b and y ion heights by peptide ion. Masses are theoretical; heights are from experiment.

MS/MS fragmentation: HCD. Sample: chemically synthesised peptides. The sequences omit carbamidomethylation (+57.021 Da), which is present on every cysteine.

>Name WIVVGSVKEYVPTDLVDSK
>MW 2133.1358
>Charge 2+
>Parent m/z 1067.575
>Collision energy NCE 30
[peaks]
147.113|7 <y1>
234.145|48 <y2>
300.171|76 <b2>
349.172|40 <y3>
399.239|55 <b3>
448.240|18 <y4>
498.307|12 <b4>
555.329|7 <b5>
561.324|24 <y5>
642.361|8 <b6>
676.351|6 <y6>
697.364|2 <y12++>
741.429|5 <b7>
777.399|3 <y7>
787.417|4 <b14++>
818.925|5 <y15++>
843.959|2 <b15++>
868.459|15 <y16++>
874.452|100 <y8>
917.993|25 <y17++>
973.520|16 <y9>
974.536|11 <y18++>
998.567|13 <b9>
1136.583|14 <y10>
1161.630|14 <b10>
1260.699|35 <b11>
1265.626|24 <y11>
1393.721|23 <y12>
1492.789|6 <y13>
1573.826|4 <b14>
1579.821|5 <y14>
1636.843|17 <y15>
1735.911|6 <y16>
1785.979|2 <b16>
1834.980|4 <y17>

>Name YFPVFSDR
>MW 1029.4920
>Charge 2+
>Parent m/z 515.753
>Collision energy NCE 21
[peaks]
175.119|1 <y1>
290.146|1 <y2>
311.139|23 <b2>
360.687|100 <y6++>
377.178|1 <y3>
408.192|1 <b3>
434.222|3 <y7++>
507.260|1 <b4>
524.246|6 <y4>
623.315|3 <y5>
654.329|1 <b5>
720.367|62 <y6>
867.436|1 <y7>

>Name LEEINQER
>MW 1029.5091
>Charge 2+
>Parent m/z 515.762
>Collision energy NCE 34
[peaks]
175.119|61 <y1>
243.134|55 <b2>
304.162|8 <y2>
372.177|27 <b3>
432.220|10 <y3>
546.263|52 <y4>
599.304|7 <b5>
659.347|32 <y5>
788.390|100 <y6>
917.432|37 <y7>

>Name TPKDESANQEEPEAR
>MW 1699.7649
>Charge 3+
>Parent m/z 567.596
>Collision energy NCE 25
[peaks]
175.119|2 <y1>
199.108|1 <b2>
236.629|26 <y4++>
246.156|14 <y2>
365.174|3 <b7++>
375.199|2 <y3>
422.196|19 <b8++>
429.701|6 <y7++>
472.251|100 <y4>
486.225|34 <b9++>
486.723|19 <y8++>
550.746|26 <b10++>
571.272|5 <b5>
601.294|60 <y5>
615.268|13 <b11++>
658.304|7 <b6>
729.341|32 <b7>
730.337|65 <y6>
843.384|21 <b8>
858.395|13 <y7>
971.443|8 <b9>
972.438|5 <y8>
1100.485|2 <b10>
1229.528|2 <b11>